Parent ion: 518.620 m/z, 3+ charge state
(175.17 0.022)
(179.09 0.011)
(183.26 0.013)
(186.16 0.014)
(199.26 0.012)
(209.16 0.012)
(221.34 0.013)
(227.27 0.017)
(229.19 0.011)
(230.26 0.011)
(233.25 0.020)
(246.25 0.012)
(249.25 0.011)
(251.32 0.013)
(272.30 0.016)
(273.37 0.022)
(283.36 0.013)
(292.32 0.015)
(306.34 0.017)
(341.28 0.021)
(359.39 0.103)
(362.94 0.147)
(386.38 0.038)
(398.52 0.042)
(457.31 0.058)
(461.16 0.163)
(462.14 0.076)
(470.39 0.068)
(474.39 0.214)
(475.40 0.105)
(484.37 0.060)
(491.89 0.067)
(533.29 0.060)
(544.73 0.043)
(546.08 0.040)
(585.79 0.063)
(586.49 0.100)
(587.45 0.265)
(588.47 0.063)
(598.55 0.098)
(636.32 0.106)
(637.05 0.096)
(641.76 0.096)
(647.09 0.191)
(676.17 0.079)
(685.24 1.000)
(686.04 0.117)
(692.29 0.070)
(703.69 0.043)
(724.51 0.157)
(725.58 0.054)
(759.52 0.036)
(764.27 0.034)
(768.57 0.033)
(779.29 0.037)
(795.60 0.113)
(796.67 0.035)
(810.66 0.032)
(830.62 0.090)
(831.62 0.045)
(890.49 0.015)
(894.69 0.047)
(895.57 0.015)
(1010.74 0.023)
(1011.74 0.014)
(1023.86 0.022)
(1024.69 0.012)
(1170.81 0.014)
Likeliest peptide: [Carbamidomethyl]-KPTFEVAHLDLAR, 0.50; or K[Carbamidomethyl]PTFEVAHLDLAR, 0.40
From protein: Antiviral innate immune response effector IFIT1 (IFIT1, P09914)
Protein positions: 336-348
Species: Homo sapiens
Precursor neutral mass: 1552.838 Da
Annotated peaks, assuming the first: [(685.24, "y12++"), (587.45, "y5"), (474.39, "y4"), (724.51, "y6"), (362.94, "y6++"), (795.60, "y7"), (636.32, "y11++"), (359.39, "y3"), (598.55, "b10++"), (830.62, "b7"), (588.47, "y5 13C"), (484.37, "b8++"), (725.58, "y6 13C"), (894.69, "y8"), (831.62, "b7 13C"), (398.52, "y7++"), (759.52, "b6"), (796.67, "y7 13C"), (175.17, "y1"), (895.57, "y8 13C")]

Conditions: The sample analysed here came from Homo sapiens. Experimental condition: strain: MDA-MB-231; material: cells; extract: avidin pulldown of biotinylated proteins. Proteins were cut into peptides with trypsin. Acquisition was done on LTQ Orbitrap Velos. Fragment masses are of low resolution, good to about 0.5 m/z.